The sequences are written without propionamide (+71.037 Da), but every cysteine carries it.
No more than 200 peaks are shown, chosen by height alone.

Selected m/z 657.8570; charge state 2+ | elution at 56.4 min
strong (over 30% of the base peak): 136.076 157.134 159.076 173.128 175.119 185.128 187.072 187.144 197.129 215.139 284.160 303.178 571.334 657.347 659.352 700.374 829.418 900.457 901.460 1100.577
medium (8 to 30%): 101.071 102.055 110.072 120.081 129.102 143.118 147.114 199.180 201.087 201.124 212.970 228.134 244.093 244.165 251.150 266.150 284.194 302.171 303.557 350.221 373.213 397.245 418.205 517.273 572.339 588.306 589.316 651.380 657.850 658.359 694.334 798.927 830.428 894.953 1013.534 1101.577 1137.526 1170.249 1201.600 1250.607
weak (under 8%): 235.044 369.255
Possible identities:
1) LTSIAEEPLWR [high]
Mods: none
Chemical formula: C60H95N15O18
Theoretical neutral mass: 1313.6980 Da
Mass error: +1.1 ppm
Bond coverage: 8 of 10
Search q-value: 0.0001
Protein match: Sodium/mannose cotransporter SLC5A10 (SLC5A9, A0A3Q1M130)
Protein positions: 673-683
Taxon: Bos taurus
Precursor neutral mass: 1313.699 Da
Order not shown by the fragments: P8-W10
Identified fragments: y7 (900.46), b3-H2O (284.16), y6 (829.42), y4 (571.33), int. IA-CO (157.13), y9 (1100.58), int. IA (185.13), a2 (187.14), y5 (700.37), int. SI-CO (173.13), b2 (215.14), y1 (175.12), y7 M+1 (901.46), b2-H2O (197.13), y8 (1013.53), y9 M+1 (1101.58), b3 (302.17), int. SI (201.12), Imm-E (102.06), y4 M+1 (572.34), y6 M+1 (830.43), int. AE (201.09), y10 (1201.60), b4-H2O (397.25)

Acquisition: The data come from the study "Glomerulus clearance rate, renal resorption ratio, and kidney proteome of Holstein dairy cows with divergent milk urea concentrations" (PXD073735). In terms of species, the sample is from Bos taurus. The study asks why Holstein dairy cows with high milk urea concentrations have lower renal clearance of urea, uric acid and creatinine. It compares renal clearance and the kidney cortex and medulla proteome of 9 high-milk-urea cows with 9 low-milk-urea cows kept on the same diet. Sample details: strain: German Holstein; material: kidney cortex and medulla; medium: total mixed ration, 15% crude protein. For digestion, trypsin was used. Tandem mass spectra were obtained on Q Exactive HF.